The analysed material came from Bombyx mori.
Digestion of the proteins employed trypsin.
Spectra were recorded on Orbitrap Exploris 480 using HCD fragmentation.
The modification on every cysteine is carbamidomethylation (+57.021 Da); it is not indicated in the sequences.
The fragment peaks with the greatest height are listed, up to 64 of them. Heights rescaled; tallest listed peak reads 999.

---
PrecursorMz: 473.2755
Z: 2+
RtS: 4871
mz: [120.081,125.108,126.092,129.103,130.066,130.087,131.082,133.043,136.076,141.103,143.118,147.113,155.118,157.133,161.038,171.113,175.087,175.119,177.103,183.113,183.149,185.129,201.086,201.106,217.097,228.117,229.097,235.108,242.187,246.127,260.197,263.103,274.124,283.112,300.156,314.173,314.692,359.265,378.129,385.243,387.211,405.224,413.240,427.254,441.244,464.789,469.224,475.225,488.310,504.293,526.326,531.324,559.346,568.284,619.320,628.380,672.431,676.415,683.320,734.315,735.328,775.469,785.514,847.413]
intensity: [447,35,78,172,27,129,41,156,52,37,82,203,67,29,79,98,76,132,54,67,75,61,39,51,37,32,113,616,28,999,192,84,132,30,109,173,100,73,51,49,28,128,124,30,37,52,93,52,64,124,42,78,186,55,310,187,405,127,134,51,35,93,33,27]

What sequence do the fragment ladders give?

The uncharged mass of the precursor at m/z 473.2755 (2+) is 944.536 Da.

Beginning at water plus a proton (19.018), read the y ions from the C-terminus:
y1 147.113: +128.095 = K
y2 260.197: +113.084 = L/I
y3 359.265: +99.068 = V
y4 488.310: +129.045 = E
y5 559.346: +71.036 = A
y6 672.431: +113.085 = L/I
y7 785.514: +113.083 = L/I
Final y -> MH+: 160.03 = C(+57.02)

b ions, from the N-terminus, starting at a proton (1.007):
b2 274.124: +273.117 = a gap, perhaps C(+57.02) + L/I, or S + W
b3 387.211: +113.087 = L/I

CIIAEVLK, calculated mass 944.536 Da, is the peptide that was matched. The ladders do not distinguish L from I.

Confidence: 99%
Fragment matches:
129.103,y1-H2O
130.087,y1-NH3
133.043,a1
147.113,y1
242.187,y2-H2O
246.127,a2
260.197,y2
274.124,b2
300.156,int(AEV)
314.173,int(IAE)
359.265,y3
387.211,b3
413.240,int(IAEV)
427.254,int(IIAE)
488.310,y4
559.346,y5
672.431,y6
785.514,y7